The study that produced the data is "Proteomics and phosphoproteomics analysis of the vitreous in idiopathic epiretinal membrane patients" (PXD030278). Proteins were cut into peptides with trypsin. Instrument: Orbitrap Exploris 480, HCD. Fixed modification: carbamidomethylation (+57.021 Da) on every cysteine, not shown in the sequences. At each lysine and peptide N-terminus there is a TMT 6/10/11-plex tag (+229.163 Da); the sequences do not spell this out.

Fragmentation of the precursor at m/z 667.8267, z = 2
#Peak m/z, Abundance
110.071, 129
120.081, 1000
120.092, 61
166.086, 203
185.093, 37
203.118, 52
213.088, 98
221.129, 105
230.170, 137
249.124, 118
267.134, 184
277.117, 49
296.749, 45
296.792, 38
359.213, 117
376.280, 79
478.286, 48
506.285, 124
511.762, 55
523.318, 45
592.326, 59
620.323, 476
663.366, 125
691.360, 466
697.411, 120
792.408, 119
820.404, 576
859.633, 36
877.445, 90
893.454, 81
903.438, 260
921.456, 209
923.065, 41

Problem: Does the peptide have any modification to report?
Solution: Modifications to report: none.

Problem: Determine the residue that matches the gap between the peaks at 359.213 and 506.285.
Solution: A residue mass of 147.068, that of phenylalanine (F), matches the observed gap of 147.072.

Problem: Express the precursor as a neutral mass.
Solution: Result 1333.639 Da; calc: (m/z − 1.00728) × 2.

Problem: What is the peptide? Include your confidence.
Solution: EFNAETFTF (very high, 99%)

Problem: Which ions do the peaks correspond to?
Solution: 120.081 (imm F), 166.086 (y1+), 230.170 (whole tag), 249.124 (y2-H2O+), 267.134 (y2+), 359.213 (b1+), 478.286 (a2+), 506.285 (b2+), 592.326 (a3+), 620.323 (b3+), 663.366 (a4+), 691.360 (b4+), 792.408 (a5+), 820.404 (b5+), 893.454 (a6+), 903.438 (b6-H2O+), 921.456 (b6+)

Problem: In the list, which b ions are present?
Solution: b1, b2, b3, b4, b5 and b6.

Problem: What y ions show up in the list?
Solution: y1 and y2.

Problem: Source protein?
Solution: Albumin (ALB, P02768), residues 525 to 533.

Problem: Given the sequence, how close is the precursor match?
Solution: Theoretical m/z = 667.8269, thus error = -0.4 ppm.